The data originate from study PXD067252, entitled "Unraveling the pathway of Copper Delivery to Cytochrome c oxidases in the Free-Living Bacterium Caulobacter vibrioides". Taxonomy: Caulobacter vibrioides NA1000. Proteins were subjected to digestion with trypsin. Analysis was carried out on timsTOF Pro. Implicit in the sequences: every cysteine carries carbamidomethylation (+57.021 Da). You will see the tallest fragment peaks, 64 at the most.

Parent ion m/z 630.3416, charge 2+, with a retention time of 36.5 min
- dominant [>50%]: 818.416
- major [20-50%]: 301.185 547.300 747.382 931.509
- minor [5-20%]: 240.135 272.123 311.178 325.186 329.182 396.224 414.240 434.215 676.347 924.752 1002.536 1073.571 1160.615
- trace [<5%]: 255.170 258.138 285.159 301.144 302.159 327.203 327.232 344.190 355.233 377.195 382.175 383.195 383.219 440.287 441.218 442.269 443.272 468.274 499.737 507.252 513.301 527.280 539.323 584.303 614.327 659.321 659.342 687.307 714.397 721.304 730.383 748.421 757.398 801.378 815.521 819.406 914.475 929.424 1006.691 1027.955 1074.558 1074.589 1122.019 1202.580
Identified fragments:
- y3 +AMR, 377.195
- y4 +G, 434.215
- y5 +I, 547.300
- y6 +E, 676.347
- y7 +A, 747.382
- y8 +A, 818.416
- y9 +I, 931.509
- y10 +A, 1002.536
- y11 +A, 1073.571
- y12 +S, 1160.615
- b4, 329.182
- b5 +I, 442.269
- b6 +A, 513.301
- y6-NH3, 659.321
- y8-NH3, 801.378
- y9-NH3, 914.475
- b3-H2O, 240.135
- a4, 301.185
- internal AAE, 272.123
- internal AAIA, 327.203
Leading candidate: VSAAIAAEIGAMR (confidence 0.99)
Modified residues: none
Elemental formula: C53H94N16O17S
Precursor error: -1.4 ppm
Matched intensity: 71%
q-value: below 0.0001
Source protein: Organic solvent resistance transport system permease (CCNA_03809, A0A0H3CEF2)
Position in protein: 121-133
Taxon: Caulobacter vibrioides
Observed mass: 1258.669 Da